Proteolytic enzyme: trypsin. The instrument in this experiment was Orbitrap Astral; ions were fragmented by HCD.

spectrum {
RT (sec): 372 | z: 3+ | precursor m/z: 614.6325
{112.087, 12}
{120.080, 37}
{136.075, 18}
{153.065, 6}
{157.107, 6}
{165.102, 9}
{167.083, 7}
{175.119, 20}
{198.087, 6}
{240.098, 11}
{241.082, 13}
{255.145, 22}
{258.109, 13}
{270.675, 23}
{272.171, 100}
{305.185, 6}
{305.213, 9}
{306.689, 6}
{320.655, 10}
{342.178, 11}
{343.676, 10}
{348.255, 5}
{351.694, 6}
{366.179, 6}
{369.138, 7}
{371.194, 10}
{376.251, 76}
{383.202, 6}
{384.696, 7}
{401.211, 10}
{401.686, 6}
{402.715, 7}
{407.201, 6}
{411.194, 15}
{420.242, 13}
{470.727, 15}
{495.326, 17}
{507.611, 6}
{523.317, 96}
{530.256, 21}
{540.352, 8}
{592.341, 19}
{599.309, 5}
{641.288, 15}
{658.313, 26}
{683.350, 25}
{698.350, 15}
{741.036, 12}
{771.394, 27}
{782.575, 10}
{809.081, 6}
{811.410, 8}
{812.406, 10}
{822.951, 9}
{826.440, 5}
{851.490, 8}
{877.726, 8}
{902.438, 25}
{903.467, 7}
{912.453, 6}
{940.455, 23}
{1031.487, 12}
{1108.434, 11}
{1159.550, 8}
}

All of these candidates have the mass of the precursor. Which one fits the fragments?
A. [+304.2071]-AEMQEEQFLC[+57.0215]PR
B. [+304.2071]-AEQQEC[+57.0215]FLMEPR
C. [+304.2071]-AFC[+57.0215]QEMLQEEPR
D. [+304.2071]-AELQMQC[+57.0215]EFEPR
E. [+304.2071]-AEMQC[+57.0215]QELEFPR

[+304.2071]-AFC[+57.0215]QEMLQEEPR, option C.

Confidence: confident
Fragment ions: 272.171 [y2], 523.317 [b2], 376.251 [b1], 120.080 [F immonium], 771.394 [y6], 658.313 [y5], 902.438 [y7], 683.350 [b3], 940.455 [b5], 255.145 [y2-17], 530.256 [y4], 175.119 [y1], 495.326 [a2], 641.288 [y5-17], 258.109 [internal QE], 112.087 [R-17 immonium], 1031.487 [y8], 240.098 [internal QE-18], 371.194 [internal LQE], 401.211 [y3], 320.655 [y5-18^2], 305.213 [cleaved tag], 811.410 [b4], 1159.550 [y9], 157.107 [y1-18], 383.202 [y3-18], 912.453 [a5], 348.255 [a1]